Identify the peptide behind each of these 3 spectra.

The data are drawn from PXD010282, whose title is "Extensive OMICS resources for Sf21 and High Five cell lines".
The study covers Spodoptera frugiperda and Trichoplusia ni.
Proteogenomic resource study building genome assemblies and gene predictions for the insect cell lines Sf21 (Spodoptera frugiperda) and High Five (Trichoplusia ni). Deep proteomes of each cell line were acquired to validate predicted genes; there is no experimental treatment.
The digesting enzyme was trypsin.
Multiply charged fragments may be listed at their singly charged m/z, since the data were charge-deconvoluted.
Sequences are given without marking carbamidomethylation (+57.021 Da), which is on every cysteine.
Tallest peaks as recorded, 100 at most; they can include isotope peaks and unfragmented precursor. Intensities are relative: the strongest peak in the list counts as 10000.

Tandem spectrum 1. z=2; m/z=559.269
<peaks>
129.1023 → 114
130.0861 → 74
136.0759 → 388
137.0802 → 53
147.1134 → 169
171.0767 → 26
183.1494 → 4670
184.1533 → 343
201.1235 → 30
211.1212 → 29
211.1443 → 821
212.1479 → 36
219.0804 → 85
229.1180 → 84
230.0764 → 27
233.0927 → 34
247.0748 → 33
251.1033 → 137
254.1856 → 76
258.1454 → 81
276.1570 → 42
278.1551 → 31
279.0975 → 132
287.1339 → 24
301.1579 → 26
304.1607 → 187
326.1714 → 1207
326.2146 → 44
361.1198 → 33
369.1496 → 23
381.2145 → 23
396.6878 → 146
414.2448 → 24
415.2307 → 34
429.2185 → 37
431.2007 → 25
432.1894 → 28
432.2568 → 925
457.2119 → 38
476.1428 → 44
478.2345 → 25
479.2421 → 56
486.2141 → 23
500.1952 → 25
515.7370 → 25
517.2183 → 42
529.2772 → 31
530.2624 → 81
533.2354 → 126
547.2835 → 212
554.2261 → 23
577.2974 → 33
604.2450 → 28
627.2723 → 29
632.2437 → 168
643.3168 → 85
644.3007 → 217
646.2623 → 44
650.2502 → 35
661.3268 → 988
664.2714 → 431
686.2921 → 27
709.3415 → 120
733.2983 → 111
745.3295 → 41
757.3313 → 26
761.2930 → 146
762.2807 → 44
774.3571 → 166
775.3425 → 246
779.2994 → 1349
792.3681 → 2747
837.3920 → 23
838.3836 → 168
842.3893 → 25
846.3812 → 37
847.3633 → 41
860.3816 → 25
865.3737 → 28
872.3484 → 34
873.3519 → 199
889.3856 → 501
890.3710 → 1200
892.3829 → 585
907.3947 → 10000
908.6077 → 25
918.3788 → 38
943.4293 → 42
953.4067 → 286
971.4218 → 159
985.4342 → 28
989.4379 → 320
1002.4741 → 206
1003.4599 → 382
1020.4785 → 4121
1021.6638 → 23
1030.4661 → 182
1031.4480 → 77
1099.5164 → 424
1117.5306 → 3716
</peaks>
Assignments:
- 147.1134: y1 +K
- 276.1570: y2 +E
- 432.2568: y3 +R
- 547.2835: y4 +D
- 661.3268: y5 +N
- 792.3681: y6 +M
- 396.6878: y6++
- 907.3947: y7 +D
- 1020.4785: y8 +I
- 211.1443: b2 +PI
- 326.1714: b3 +D
- 457.2119: b4 +M
- 842.3893: b7 +NDR
- 971.4218: b8 +E
- 486.2141: b8++
- 129.1023: y1-H2O
- 130.0861: y1-NH3
- 258.1454: y2-H2O
- 414.2448: y3-H2O
- 415.2307: y3-NH3
- 529.2772: y4-H2O
- 530.2624: y4-NH3
- 643.3168: y5-H2O
- 644.3007: y5-NH3
- 774.3571: y6-H2O
- 775.3425: y6-NH3
- 889.3856: y7-H2O
- 890.3710: y7-NH3
- 1002.4741: y8-H2O
- 1003.4599: y8-NH3
- 554.2261: b5-NH3
- 953.4067: b8-H2O
- 183.1494: a2
- 429.2185: a4
- 943.4293: a8
- 1117.5306: parent
- 201.1235: internal ID-CO
- 219.0804: internal DM-CO
- 229.1180: internal ID
- 230.0764: internal ND
- 247.0748: internal DM
- 361.1198: internal DMN
- 476.1428: internal DMND
- 517.2183: internal MNDR
- 184.1533: a2 isotope
- 212.1479: b2 isotope
Likeliest peptide: PIDMNDREK
ID confidence: confident, 99%
Theoretical neutral mass: 1116.5234 Da | Cleavages seen: 8 of 8 | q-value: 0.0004 | Peptide ends: one end was not made by the enzyme

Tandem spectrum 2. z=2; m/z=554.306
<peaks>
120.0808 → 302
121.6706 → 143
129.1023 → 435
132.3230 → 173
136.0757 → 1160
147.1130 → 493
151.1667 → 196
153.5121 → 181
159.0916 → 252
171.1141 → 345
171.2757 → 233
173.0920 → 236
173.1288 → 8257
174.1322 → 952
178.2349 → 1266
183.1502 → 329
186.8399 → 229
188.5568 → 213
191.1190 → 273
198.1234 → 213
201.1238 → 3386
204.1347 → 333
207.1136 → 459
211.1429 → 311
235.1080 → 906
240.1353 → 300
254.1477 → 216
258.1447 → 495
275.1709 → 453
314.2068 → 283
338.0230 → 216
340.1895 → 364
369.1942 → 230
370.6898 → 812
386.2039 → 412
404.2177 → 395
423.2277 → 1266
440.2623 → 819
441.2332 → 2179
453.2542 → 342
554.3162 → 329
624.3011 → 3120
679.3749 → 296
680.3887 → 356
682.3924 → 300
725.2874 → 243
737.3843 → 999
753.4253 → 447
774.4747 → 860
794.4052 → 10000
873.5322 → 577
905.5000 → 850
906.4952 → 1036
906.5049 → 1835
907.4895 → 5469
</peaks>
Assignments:
- 147.1130: y1 +K
- 275.1709: y2 +Q
- 404.2177: y3 +Q[Deamidated]
- 624.3011: y5 +GY
- 737.3843: y6 +L
- 369.1942: y6++
- 794.4052: y7 +G
- 907.4895: y8 +I
- 201.1238: b2 +SL
- 314.2068: b3 +I
- 129.1023: y1-H2O
- 258.1447: y2-NH3
- 386.2039: y3-H2O
- 173.1288: a2
- 171.1141: internal IG
- 136.0757: imm. Y
- 174.1322: a2 isotope
Likeliest peptide: SLIGLGYQ[Deamidated]QK
ID confidence: probable, 95%
Theoretical neutral mass: 1106.5972 Da | Cleavages seen: 7 of 9 | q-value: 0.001

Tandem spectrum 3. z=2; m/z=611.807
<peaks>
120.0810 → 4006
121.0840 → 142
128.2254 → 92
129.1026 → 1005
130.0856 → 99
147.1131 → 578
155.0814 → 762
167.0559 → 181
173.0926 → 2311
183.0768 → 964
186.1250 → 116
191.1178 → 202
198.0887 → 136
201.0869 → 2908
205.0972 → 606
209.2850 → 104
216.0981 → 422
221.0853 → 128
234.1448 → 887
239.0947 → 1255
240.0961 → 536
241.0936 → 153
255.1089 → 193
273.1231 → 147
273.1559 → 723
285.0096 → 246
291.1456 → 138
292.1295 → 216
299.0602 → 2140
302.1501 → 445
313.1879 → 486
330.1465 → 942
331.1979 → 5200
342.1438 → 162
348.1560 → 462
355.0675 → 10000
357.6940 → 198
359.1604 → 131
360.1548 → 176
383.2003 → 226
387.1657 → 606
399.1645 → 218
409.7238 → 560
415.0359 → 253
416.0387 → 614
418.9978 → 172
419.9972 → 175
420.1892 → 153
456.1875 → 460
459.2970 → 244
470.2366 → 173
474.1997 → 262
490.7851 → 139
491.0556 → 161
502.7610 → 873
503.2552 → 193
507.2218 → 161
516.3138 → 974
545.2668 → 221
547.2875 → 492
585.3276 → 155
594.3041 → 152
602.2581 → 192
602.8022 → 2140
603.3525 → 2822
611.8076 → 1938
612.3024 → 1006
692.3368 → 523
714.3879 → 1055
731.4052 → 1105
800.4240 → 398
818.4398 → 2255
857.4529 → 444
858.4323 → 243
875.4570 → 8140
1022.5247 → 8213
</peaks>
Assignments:
- 147.1131: y1 +K
- 234.1448: y2 +S
- 331.1979: y3 +P
- 459.2970: y4 +K
- 516.3138: y5 +G
- 603.3525: y6 +S
- 731.4052: y7 +Q
- 818.4398: y8 +S
- 409.7238: y8++
- 875.4570: y9 +G
- 1022.5247: y10 +F
- 547.2875: y11++ +A
- 201.0869: b2 +EA
- 348.1560: b3 +F
- 129.1026: y1-H2O
- 130.0856: y1-NH3
- 313.1879: y3-H2O
- 585.3276: y6-H2O
- 714.3879: y7-NH3
- 357.6940: y7-NH3++
- 800.4240: y8-H2O
- 857.4529: y9-H2O
- 858.4323: y9-NH3
- 502.7610: y10-H2O++
- 503.2552: y10-NH3++
- 183.0768: b2-H2O
- 330.1465: b3-H2O
- 387.1657: b4-H2O
- 474.1997: b5-H2O
- 602.2581: b6-H2O
- 173.0926: a2
- 602.8022: parent-H2O++
- 611.8076: parent++
- 186.1250: internal GK
- 198.0887: internal SQ-H2O
- 205.0972: internal FG
- 216.0981: internal SQ
- 273.1559: internal SGK
- 292.1295: internal FGS
- 360.1548: internal GSQS
- 420.1892: internal FGSQ
- 120.0810: imm. F
- 121.0840: imm. F isotope
Likeliest peptide: EAFGSQSGKPSK
ID confidence: confident, 99%
Theoretical neutral mass: 1221.5990 Da | Cleavages seen: 11 of 11 | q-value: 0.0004 | Peptide ends: one end was not made by the enzyme